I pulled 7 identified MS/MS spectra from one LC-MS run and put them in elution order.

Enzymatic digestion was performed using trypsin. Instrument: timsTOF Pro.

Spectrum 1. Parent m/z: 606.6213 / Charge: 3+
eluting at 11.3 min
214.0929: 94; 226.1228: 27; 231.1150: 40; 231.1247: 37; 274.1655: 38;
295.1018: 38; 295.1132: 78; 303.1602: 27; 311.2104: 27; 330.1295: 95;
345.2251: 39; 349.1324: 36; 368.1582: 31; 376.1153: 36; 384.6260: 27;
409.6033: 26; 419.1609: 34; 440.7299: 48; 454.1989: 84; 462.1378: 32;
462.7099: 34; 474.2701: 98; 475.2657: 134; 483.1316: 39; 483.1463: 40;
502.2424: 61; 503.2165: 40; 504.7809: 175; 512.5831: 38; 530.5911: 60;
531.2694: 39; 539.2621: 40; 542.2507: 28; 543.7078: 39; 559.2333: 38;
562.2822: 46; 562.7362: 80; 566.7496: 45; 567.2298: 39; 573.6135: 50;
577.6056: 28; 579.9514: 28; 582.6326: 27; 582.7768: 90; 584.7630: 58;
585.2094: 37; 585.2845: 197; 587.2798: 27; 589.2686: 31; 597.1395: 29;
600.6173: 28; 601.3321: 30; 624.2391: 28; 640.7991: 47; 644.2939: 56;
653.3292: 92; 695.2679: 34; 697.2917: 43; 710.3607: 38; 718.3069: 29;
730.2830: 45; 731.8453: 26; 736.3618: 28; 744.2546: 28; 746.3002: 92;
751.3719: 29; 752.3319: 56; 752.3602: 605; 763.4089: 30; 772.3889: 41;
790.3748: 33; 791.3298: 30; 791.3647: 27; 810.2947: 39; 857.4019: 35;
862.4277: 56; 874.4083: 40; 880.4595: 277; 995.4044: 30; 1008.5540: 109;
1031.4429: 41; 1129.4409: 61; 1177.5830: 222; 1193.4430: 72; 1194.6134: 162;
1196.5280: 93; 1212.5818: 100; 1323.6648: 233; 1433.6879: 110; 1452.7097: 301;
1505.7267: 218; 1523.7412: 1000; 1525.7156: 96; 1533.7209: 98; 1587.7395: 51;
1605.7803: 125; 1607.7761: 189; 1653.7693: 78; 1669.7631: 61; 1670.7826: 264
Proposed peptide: FM(+15.99)AEEADKKYDEVAR
Confidence: 0.99
Calculated monoisotopic mass: 1816.8302 Da | Bonds covered: 11 of 14
Labelled peaks: 345.2251 = y3; 474.2701 = y4; 752.3602 = y6; 880.4595 = y7; 440.7299 = y7 2+; 1008.5540 = y8; 504.7809 = y8 2+; 1194.6134 = y10; 1323.6648 = y11; 1452.7097 = y12; 1523.7412 = y13; 1670.7826 = y14; 295.1132 = b2; 624.2391 = b5; 695.2679 = b6; 810.2947 = b7; 1177.5830 = y10-NH3; 653.3292 = y11-H2O 2+; 1505.7267 = y13-H2O; 1653.7693 = y14-NH3; 231.1150 = b2-CH4SO; 746.3002 = b7-CH4SO; 585.2845 = precursor-CH4SO 3+; 600.6173 = precursor-H2O 3+; 330.1295 = AEE internal

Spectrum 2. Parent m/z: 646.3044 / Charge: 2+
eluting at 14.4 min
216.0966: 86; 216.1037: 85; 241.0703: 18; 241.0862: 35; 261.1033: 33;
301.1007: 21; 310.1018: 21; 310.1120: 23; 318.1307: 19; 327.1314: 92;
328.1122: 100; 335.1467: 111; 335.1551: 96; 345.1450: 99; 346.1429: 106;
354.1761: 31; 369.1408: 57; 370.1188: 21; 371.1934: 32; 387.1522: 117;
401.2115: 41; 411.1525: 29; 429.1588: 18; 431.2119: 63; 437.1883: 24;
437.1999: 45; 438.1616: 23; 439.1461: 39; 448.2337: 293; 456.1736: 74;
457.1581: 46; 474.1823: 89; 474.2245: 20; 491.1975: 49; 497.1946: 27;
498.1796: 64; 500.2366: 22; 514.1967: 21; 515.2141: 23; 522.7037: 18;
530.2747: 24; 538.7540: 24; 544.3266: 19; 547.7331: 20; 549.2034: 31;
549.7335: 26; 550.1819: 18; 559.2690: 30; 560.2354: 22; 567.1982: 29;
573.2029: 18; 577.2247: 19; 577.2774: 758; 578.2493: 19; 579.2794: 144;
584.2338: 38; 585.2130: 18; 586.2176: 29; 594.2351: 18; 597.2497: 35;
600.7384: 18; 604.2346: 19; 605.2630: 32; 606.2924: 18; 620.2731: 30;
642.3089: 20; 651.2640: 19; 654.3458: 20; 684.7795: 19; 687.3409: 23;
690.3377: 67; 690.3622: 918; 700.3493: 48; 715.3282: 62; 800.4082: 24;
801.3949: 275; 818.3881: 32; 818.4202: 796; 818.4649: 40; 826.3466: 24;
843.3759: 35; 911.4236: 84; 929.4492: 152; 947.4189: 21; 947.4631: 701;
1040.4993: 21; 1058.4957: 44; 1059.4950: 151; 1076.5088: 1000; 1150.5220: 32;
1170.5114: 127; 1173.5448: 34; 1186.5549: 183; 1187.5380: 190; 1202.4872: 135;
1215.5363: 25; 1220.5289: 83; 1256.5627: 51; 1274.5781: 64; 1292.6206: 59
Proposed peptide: SQEEQLELC(+57.02)R
Confidence: 0.99
Calculated monoisotopic mass: 1290.5874 Da | Bonds covered: 7 of 9
Labelled peaks: 335.1467 = y2; 448.2337 = y3; 577.2774 = y4; 690.3622 = y5; 818.4202 = y6; 947.4631 = y7; 1076.5088 = y8; 538.7540 = y8 2+; 216.0966 = b2; 345.1450 = b3; 474.1823 = b4; 715.3282 = b6; 431.2119 = y3-NH3; 559.2690 = y4-H2O; 800.4082 = y6-H2O; 801.3949 = y6-NH3; 929.4492 = y7-H2O; 1058.4957 = y8-H2O; 1059.4950 = y8-NH3; 1186.5549 = y9-H2O; 1187.5380 = y9-NH3; 327.1314 = b3-H2O; 328.1122 = b3-NH3; 456.1736 = b4-H2O; 457.1581 = b4-NH3; 584.2338 = b5-H2O; 585.2130 = b5-NH3; 826.3466 = b7-H2O; 369.1408 = QEE-H2O internal; 371.1934 = EQL internal; 387.1522 = QEE internal; 500.2366 = EEQL internal; 515.2141 = QEEQ internal

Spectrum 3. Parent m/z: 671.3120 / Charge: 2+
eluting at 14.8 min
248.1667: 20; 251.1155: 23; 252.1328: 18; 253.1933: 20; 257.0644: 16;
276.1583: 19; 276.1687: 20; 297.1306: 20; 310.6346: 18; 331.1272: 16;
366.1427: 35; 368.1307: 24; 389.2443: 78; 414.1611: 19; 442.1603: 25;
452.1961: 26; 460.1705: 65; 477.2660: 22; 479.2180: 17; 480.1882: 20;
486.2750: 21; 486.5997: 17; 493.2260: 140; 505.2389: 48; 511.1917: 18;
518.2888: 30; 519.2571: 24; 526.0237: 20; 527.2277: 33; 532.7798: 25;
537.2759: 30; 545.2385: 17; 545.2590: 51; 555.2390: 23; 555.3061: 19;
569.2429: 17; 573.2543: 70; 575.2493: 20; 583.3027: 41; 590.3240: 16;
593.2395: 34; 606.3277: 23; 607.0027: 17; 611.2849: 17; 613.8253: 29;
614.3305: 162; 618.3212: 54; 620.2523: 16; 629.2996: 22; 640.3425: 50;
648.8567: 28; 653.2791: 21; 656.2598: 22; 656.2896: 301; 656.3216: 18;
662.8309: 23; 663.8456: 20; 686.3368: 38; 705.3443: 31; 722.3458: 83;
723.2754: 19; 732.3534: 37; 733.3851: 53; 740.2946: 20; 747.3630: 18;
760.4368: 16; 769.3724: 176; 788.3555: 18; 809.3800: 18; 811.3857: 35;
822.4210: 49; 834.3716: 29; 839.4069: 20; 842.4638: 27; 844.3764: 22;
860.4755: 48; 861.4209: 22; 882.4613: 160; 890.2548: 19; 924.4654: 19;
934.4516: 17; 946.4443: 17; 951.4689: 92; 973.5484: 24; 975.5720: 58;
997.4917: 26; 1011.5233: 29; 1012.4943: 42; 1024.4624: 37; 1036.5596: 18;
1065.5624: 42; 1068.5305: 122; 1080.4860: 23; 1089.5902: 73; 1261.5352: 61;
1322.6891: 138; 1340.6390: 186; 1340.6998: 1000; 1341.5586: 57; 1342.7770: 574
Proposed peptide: SGEGELIYSSGDK
Confidence: 0.99
Calculated monoisotopic mass: 1340.6096 Da | Bonds covered: 7 of 12
Labelled peaks: 493.2260 = y5; 656.2896 = y6; 769.3724 = y7; 882.4613 = y8; 1068.5305 = y10; 331.1272 = b4; 460.1705 = b5; 573.2543 = b6; 686.3368 = b7; 1080.4860 = b11; 442.1603 = b5-H2O; 555.2390 = b6-H2O; 545.2590 = a6

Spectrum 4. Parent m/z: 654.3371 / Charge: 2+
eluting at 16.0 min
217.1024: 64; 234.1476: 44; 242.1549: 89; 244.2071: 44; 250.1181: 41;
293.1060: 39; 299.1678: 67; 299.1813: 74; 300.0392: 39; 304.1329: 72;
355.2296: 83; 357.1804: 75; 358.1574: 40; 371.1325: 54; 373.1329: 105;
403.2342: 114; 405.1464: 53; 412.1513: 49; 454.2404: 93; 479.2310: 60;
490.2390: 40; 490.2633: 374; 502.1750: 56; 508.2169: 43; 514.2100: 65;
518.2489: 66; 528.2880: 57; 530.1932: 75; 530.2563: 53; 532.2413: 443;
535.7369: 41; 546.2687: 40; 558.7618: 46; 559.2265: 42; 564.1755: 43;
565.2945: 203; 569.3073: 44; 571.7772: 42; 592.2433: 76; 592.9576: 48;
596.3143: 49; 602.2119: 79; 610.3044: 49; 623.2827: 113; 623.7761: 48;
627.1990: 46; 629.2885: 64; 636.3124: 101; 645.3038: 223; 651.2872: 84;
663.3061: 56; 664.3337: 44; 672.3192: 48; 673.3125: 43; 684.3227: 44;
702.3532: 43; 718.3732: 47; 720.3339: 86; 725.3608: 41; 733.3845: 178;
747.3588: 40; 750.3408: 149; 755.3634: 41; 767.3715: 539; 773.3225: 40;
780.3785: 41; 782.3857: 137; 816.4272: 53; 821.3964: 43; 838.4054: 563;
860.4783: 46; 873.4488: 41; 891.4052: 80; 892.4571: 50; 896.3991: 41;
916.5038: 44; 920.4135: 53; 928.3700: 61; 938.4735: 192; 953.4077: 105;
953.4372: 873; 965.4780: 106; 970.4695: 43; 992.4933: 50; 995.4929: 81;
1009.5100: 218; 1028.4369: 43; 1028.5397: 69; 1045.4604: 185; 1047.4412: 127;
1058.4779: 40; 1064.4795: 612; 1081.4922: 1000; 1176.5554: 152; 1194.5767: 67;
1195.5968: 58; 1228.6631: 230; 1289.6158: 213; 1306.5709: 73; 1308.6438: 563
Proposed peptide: LLQDANYSVER
Confidence: 0.99
Calculated monoisotopic mass: 1306.6517 Da | Bonds covered: 7 of 10
Labelled peaks: 403.2342 = y3; 490.2633 = y4; 767.3715 = y6; 838.4054 = y7; 953.4372 = y8; 1081.4922 = y9; 1194.5767 = y10; 355.2296 = b3; 750.3408 = y6-NH3; 1064.4795 = y9-NH3; 532.2413 = y9-H2O 2+; 1176.5554 = y10-H2O; 357.1804 = LQD internal

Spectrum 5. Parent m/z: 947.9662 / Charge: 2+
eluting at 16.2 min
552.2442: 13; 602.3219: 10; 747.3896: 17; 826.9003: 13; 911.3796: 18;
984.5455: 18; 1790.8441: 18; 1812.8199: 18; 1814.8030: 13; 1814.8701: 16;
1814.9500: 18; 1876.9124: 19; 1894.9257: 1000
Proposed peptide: LEGHDETEPLTAGQLER
Confidence: 0.90
Calculated monoisotopic mass: 1893.9068 Da | Bonds covered: 4 of 16
Labelled peaks: 602.3219 = y5; 984.5455 = y9; 826.9003 = y15 2+; 552.2442 = b5; 911.3796 = b8; 1894.9257 = precursor

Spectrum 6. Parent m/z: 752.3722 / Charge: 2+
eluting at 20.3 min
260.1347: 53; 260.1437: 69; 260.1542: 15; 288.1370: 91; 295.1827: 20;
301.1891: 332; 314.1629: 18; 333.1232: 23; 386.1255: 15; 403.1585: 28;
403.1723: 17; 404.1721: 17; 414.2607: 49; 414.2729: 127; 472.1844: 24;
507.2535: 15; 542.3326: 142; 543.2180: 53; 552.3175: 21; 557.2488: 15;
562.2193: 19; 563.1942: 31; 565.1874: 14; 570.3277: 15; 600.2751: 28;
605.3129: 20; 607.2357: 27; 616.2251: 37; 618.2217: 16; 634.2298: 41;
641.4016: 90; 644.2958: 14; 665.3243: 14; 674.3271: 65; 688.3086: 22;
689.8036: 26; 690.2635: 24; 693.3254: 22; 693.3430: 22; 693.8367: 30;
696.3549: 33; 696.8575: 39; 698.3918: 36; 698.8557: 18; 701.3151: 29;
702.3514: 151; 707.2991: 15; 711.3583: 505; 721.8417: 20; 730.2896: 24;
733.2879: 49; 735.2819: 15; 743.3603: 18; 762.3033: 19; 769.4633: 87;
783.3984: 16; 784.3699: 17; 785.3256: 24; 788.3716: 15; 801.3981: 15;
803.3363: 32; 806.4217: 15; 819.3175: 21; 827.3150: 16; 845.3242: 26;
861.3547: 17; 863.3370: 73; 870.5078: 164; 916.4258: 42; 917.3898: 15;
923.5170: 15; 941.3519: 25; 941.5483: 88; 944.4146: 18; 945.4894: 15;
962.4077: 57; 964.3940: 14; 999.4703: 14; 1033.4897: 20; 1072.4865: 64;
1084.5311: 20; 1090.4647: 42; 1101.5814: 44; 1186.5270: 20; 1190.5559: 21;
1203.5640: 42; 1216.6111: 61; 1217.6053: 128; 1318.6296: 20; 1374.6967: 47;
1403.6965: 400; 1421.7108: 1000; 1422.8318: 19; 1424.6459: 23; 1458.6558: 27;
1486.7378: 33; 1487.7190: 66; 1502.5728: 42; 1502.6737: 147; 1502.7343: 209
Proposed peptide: TWDC(+57.02)ATQVQIPGK
Confidence: 0.99
Calculated monoisotopic mass: 1502.7188 Da | Bonds covered: 9 of 12
Labelled peaks: 301.1891 = y3; 414.2729 = y4; 542.3326 = y5; 641.4016 = y6; 769.4633 = y7; 870.5078 = y8; 941.5483 = y9; 1101.5814 = y10; 1216.6111 = y11; 288.1370 = b2; 403.1585 = b3; 563.1942 = b4; 634.2298 = b5; 735.2819 = b6; 863.3370 = b7; 962.4077 = b8; 1090.4647 = b9; 1203.5640 = b10; 693.3254 = y12-NH3 2+; 616.2251 = b5-H2O; 845.3242 = b7-H2O; 1186.5270 = b10-NH3; 260.1437 = a2; 743.3603 = precursor-H2O 2+; 333.1232 = C(+57.02)AT internal

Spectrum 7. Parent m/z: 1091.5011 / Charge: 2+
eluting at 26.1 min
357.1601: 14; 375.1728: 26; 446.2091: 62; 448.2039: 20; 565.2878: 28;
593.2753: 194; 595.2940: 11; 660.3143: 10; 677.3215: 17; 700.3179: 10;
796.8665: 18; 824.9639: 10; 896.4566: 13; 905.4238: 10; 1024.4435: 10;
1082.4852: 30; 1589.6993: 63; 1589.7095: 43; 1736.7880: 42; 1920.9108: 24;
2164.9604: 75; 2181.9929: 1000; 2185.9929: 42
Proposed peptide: C(+57.02)TLAFPC(+57.02)ATQNEIDLDDAK
Confidence: 0.90
Calculated monoisotopic mass: 2180.9718 Da | Bonds covered: 5 of 18
Labelled peaks: 448.2039 = y4; 1589.7095 = y14; 1736.7880 = y15; 1920.9108 = y17; 375.1728 = b3; 446.2091 = b4; 593.2753 = b5; 357.1601 = b3-H2O; 1082.4852 = precursor-H2O 2+; 2181.9929 = precursor